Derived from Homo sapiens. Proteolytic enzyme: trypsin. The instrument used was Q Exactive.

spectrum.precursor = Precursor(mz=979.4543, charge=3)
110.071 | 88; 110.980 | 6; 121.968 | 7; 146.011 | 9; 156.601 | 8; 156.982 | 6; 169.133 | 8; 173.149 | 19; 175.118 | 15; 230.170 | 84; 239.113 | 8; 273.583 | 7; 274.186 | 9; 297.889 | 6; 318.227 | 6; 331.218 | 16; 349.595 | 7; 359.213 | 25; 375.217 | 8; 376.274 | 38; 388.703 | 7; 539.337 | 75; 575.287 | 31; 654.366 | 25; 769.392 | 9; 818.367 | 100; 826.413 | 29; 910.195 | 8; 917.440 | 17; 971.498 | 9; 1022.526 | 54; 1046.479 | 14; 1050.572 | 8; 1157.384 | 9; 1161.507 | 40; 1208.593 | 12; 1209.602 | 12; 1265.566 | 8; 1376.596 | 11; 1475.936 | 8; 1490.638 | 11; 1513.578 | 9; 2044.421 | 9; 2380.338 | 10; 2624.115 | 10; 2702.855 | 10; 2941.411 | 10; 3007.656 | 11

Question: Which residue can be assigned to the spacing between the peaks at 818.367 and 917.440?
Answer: That is a gap of 99.073, so it matches valine (V) (residue mass 99.068).

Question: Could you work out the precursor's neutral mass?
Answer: The value is 2935.341 Da, the product of (m/z − 1.00728) and 3.

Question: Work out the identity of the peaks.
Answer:
ion	m/z
b5	818.367
imm(H)	110.071
intact tag	230.170
y2	539.337
y7	1022.526
b8	1161.507
y1	376.274
b3	575.287
y5	826.413
y3	654.366
b1	359.213
b6	917.440
a1	331.218
b7	1046.479
y9 isotope	1209.602
y9	1208.593
b10	1376.596
b11	1490.638
y4	769.392
internal-HT	239.113

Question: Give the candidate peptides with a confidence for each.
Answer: [TMT6plex]-ESEQDVEDSQNHTGEPVGDDYK[TMT6plex] 99%

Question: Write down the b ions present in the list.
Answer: b1, b3, b5, b6, b7, b8, b10 and b11.

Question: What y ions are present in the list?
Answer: y1, y2, y3, y4, y5, y7 and y9.

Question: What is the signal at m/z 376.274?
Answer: m/z 376.274: y1, the last residue (K), charge 1+.